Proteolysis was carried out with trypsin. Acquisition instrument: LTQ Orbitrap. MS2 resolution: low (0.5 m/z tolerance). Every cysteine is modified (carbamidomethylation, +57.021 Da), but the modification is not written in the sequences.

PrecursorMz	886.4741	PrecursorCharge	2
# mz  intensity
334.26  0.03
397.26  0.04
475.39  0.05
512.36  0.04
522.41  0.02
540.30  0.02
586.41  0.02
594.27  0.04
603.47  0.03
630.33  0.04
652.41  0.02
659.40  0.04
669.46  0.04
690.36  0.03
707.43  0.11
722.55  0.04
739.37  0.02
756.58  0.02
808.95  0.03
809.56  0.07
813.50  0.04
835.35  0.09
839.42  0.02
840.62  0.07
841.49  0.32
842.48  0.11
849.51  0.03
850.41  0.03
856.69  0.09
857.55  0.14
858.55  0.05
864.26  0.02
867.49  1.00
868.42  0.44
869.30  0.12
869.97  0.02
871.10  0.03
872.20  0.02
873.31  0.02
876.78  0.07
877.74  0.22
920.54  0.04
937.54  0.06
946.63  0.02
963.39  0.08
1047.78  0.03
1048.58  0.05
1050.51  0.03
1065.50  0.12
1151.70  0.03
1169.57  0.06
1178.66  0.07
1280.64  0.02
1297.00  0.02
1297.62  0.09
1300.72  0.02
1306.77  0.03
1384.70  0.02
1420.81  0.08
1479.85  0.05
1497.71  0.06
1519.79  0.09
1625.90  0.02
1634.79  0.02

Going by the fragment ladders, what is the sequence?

The neutral mass is 1770.934 Da for the 2+ precursor at m/z 886.4741.

y series, read from the C-terminus, starting from water plus a proton (19.018):
y(n) 722.55: +703.53 = a gap, left open
y(n) 937.54: +214.99 = a gap that may be K/Q + S, or N + T (this step gives no order)
y(n) 1065.50: +127.96 = K/Q
y(n) 1178.66: +113.16 = L/I
y(n) 1306.77: +128.11 = K/Q
y(n) 1420.81: +114.04 = N
y(n) 1519.79: +98.98 = V
y(n) 1634.79: +115.00 = D
Last y ion to whole peptide (MH+): 137.15 = H

Beginning at a proton (1.007), read the b ions from the N-terminus:
b(n) 594.27: +593.26 = a gap, left open
b(n) 707.43: +113.16 = L/I
b(n) 835.35: +127.92 = K/Q
b(n) 963.39: +128.04 = K/Q
b(n) 1050.51: +87.12 = S
Last b -> MH+ - H2O (whole peptide): 703.42 = a gap, left open

Reading, N- to C-terminus: HDVN(K/Q)L(K/Q)(K/Q)S<703.53> (unresolved stretches are given as masses). Read L as L or I.

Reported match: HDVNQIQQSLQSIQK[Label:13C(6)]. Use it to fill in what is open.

703.53 = LQSIQK[Label:13C(6)] (calculated 703.432)
Whole peptide: calculated 1770.932 Da, measured 1770.934.

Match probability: 99%
Peak annotations: 877.74 -> parent-H2O²⁺ | 1065.50 -> y9 | 707.43 -> b6 | 1519.79 -> y13 | 835.35 -> b7 | 1420.81 -> y12 | 963.39 -> b8 | 1178.66 -> y10 | 937.54 -> y8 | 1048.58 -> y9-NH3 | 594.27 -> b5 | 722.55 -> y6 | 920.54 -> y8-NH3 | 334.26 -> b3-H2O | 1050.51 -> b9 | 1306.77 -> y11 | 690.36 -> b6-NH3 | 1634.79 -> y14